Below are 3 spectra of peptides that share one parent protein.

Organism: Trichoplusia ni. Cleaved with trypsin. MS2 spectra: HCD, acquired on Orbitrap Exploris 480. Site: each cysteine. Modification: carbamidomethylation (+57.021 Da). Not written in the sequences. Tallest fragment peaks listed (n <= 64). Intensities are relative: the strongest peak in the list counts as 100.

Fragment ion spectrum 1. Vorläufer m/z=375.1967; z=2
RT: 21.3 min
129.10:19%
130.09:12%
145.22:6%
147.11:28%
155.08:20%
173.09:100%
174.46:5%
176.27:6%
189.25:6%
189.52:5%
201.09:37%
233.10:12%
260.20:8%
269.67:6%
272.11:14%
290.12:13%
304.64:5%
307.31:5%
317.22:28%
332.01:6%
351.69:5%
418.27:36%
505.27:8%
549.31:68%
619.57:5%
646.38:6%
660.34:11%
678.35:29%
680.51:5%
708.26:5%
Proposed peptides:
1. AEMTGLK (confidence 0.99)
Ion assignments: 147.11 = y1 | 260.20 = y2 | 317.22 = y3 | 418.27 = y4 | 549.31 = y5 | 678.35 = y6 | 201.09 = b2 | 129.10 = y1-18 | 130.09 = y1-17 | 660.34 = y6-18 | 173.09 = a2 | 233.10 = internal MT | 272.11 = internal MTG-18 | 290.12 = internal MTG

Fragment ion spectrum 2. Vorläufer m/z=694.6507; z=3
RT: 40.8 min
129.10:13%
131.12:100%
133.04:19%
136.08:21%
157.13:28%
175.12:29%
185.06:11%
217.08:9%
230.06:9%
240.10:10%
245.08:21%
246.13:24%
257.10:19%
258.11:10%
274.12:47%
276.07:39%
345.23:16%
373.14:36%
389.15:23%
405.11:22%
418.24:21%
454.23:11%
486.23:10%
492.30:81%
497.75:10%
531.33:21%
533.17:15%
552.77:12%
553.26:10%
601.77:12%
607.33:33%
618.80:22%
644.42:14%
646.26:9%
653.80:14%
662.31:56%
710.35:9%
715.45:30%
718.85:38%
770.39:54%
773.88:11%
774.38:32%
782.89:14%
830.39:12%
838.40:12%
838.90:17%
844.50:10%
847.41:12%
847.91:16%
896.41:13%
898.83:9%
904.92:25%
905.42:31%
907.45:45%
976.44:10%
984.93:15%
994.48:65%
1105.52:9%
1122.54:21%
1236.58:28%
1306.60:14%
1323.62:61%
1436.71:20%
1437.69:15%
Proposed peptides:
1. LCDEQLSNQSHYDFGLR (confidence 0.99)
Ion assignments: 175.12 = y1 | 345.23 = y3 | 492.30 = y4 | 607.33 = y5 | 770.39 = y6 | 907.45 = y7 | 454.23 = y7^2+ | 994.48 = y8 | 497.75 = y8^2+ | 1122.54 = y9 | 1236.58 = y10 | 618.80 = y10^2+ | 1323.62 = y11 | 662.31 = y11^2+ | 1436.71 = y12 | 718.85 = y12^2+ | 782.89 = y13^2+ | 847.41 = y14^2+ | 904.92 = y15^2+ | 984.93 = y16^2+ | 274.12 = b2 | 389.15 = b3 | 646.26 = b5 | 1105.52 = y9-17 | 552.77 = y9-18^2+ | 553.26 = y9-17^2+ | 1306.60 = y11-17 | 653.80 = y11-17^2+ | 710.35 = y12-17^2+ | 773.88 = y13-18^2+ | 774.38 = y13-17^2+ | 838.40 = y14-18^2+ | 896.41 = y15-17^2+ | 246.13 = a2 | 217.08 = internal DE-28 | 240.10 = internal EQ-18 | 245.08 = internal DE | 258.11 = internal EQ | 276.07 = internal CD | 373.14 = internal DEQ | 405.11 = internal CDE | 486.23 = internal DEQL | 533.17 = internal CDEQ | 133.04 = imm C(cam) | 136.08 = imm Y | 838.90 = y14-18^2+ isotope | 847.91 = y14^2+ isotope | 905.42 = y15^2+ isotope

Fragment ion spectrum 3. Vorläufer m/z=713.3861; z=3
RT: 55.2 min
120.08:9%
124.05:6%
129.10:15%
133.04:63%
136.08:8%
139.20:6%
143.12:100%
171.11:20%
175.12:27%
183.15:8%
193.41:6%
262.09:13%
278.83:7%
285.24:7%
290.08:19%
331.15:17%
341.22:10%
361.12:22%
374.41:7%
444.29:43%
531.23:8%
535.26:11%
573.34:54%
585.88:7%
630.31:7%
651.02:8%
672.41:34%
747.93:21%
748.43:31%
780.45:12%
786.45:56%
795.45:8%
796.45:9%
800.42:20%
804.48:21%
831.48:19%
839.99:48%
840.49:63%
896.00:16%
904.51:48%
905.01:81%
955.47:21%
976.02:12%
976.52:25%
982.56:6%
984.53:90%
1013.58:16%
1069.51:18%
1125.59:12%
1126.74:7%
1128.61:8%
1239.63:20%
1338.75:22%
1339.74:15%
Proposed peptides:
1. GICEAIRPLDNLNVEGLVR (confidence 0.99)
Ion assignments: 175.12 = y1 | 444.29 = y4 | 573.34 = y5 | 672.41 = y6 | 786.45 = y7 | 1013.58 = y9 | 1128.61 = y10 | 1338.75 = y12 | 747.93 = y13^2+ | 804.48 = y14^2+ | 839.99 = y15^2+ | 904.51 = y16^2+ | 984.53 = y17^2+ | 171.11 = b2 | 331.15 = b3 | 531.23 = b5 | 800.42 = b7 | 1125.59 = b10 | 1239.63 = b11 | 831.48 = y15-17^2+ | 896.00 = y16-17^2+ | 976.02 = y17-17^2+ | 143.12 = a2 | 262.09 = internal CE-28 | 290.08 = internal CE | 361.12 = internal CEA | 133.04 = imm C(cam) | 748.43 = y13^2+ isotope | 840.49 = y15^2+ isotope | 905.01 = y16^2+ isotope | 976.52 = y17-17^2+ isotope

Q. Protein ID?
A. Dynein heavy chain, cytoplasmic (LOC113503403, A0A7E5WLB6).